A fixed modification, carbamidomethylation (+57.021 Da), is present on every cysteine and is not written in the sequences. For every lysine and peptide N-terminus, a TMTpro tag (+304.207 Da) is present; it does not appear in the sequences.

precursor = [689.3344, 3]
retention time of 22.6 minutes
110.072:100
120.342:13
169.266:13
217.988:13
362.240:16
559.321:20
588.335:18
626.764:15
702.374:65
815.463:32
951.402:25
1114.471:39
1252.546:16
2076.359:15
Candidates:
* GPENLHYDQGCQTSR [0.90]
PTMs: only the fixed ones
Formula: C79[13C]7H133N25[15N]2O30S
Precursor mass error: +10.0 ppm
Bond coverage: 6 of 14
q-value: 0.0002
Protein match: Zinc finger MYM-type protein 2 (Zmym2, Q9CU65)
Residues: 812-826
Precursor neutral mass: 2064.981 Da
Ions assigned:
110.072	immonium H
702.374	b4
1114.471	y9
815.463	b5
951.402	y8
588.335	b3
362.240	b1

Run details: Species sampled: Mus musculus. The sample: material: medial prefrontal cortex. Proteolysis: trypsin. Instrument used: Orbitrap Fusion Lumos.